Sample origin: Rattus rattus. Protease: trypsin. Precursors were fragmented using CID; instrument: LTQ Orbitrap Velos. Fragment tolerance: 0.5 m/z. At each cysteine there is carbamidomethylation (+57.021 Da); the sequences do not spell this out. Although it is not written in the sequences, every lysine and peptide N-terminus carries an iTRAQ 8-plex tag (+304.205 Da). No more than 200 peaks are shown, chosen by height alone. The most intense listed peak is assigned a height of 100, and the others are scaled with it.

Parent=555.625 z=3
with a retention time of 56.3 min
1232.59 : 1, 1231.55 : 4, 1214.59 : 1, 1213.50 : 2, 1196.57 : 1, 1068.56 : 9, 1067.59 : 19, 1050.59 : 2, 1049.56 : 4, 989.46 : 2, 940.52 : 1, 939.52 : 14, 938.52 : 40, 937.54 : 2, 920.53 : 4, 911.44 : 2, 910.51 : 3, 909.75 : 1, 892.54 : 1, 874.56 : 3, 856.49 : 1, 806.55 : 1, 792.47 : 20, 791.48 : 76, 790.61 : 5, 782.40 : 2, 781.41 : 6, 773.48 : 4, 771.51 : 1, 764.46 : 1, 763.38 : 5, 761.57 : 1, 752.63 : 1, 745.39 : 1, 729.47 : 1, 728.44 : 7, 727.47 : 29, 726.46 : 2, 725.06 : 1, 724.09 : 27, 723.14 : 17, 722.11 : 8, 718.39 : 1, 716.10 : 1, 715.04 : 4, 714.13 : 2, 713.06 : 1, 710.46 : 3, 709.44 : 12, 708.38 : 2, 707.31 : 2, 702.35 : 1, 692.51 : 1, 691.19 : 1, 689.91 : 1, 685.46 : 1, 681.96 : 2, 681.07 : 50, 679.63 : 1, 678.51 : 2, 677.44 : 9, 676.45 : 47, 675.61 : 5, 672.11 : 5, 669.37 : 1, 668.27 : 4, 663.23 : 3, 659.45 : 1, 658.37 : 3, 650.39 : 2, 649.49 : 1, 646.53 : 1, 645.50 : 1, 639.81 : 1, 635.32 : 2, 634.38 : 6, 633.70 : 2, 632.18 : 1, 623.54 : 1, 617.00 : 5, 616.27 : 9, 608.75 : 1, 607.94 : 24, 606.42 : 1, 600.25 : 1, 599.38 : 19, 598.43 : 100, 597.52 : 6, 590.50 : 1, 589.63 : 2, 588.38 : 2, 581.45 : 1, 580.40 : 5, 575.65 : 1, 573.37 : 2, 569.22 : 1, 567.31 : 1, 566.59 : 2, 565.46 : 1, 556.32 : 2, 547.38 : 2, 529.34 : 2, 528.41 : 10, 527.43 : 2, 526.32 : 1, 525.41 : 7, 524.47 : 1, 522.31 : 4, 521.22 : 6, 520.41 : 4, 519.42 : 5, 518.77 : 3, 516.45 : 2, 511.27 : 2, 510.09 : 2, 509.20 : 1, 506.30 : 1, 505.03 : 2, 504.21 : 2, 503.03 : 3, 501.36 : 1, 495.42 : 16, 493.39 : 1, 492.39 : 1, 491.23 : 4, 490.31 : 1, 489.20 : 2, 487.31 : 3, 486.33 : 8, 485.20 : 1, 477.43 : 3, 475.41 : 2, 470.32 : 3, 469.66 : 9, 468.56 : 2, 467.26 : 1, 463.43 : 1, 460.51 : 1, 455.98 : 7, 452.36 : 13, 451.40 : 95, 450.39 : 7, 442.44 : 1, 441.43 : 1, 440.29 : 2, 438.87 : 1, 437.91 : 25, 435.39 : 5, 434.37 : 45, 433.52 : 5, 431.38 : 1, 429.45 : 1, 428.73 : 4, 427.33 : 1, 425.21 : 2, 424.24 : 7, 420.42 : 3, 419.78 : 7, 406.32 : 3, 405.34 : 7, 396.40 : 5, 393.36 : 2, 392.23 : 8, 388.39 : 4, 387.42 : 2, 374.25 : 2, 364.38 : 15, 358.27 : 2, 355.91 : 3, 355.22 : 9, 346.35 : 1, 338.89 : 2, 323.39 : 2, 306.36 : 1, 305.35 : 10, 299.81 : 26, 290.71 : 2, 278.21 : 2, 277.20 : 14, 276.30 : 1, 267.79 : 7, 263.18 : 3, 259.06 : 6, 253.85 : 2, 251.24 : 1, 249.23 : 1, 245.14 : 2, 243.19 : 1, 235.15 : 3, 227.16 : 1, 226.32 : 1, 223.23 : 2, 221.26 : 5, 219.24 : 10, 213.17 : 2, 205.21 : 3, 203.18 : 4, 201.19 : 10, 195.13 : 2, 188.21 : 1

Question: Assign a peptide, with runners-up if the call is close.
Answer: ELEDFEM(ox)K (0.99)

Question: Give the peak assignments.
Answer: 451.40 [y1], 598.43 [y2], 299.81 [y2^2], 727.47 [y3], 364.38 [y3^2], 874.56 [y4], 437.91 [y4^2], 989.46 [y5], 495.42 [y5^2], 616.27 [y7^2], 434.37 [b1], 676.45 [b3], 791.48 [b4], 938.52 [b5], 469.66 [b5^2], 1067.59 [b6], 580.40 [y2-18], 709.44 [y3-18], 486.33 [y5-18^2], 773.48 [b4-18], 920.53 [b5-18], 1049.56 [b6-18], 519.42 [a2], 435.39 [b1+i], 452.36 [y1+i], 581.45 [y2-18+i], 599.38 [y2+i], 677.44 [b3+i], 728.44 [y3+i], 792.47 [b4+i], 939.52 [b5+i], 1050.59 [b6-18+i], 1068.56 [b6+i]

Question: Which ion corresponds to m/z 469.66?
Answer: mz=469.66; ion=b5^2; description=the first 5 residues (ELEDF), charge 2+